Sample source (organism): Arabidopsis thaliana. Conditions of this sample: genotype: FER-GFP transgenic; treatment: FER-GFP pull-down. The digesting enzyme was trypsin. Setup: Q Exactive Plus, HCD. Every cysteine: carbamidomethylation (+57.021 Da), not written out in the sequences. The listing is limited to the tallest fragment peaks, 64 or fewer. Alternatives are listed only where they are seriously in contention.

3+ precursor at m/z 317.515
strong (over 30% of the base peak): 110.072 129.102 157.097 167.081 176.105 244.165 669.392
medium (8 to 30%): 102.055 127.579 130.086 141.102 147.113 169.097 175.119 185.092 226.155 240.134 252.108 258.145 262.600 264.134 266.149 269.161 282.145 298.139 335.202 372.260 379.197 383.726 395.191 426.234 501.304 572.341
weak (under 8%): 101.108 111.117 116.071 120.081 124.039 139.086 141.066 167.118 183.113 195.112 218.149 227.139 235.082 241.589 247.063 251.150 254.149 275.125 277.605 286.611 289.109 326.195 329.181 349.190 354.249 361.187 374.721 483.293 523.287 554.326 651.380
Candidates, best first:
* PSPPAEKPK, probability 99%
Theoretical neutral mass: 949.5233 Da
Share of listed intensity explained: 79%
Bond coverage: 7 of 8
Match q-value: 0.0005
Precursor neutral mass: 949.523 Da
Order not fixed by the main ion series: P1-S2
Annotation:
ion	m/z
y1-H2O	129.102
a2	157.097
y2	244.165
y6	669.392
b2-H2O	167.081
int. PAE	298.139
b2	185.092
int. EK-H2O	240.134
y2-H2O	226.155
y1	147.113
b3-H2O	264.134
y1-NH3	130.086
int. PPA	266.149
int. PAEK	426.234
y5	572.341
int. PA	169.097
y3	372.260
y6²⁺	335.202
y7²⁺	383.726
immonium E	102.055
b3	282.145
int. PA-CO	141.102
y4	501.304
int. PPAE	395.191
b4	379.197
int. EK	258.145
int. PPAEK	523.287
y6-H2O²⁺	326.195
int. PP	195.112
a3	254.149
y4-H2O	483.293
y6-H2O	651.380
y2-NH3	227.139
y5-H2O	554.326
y7-H2O²⁺	374.721
immonium K	101.108
y3-H2O	354.249
int. PP-CO	167.118
b4-H2O	361.187
int. AEK	329.181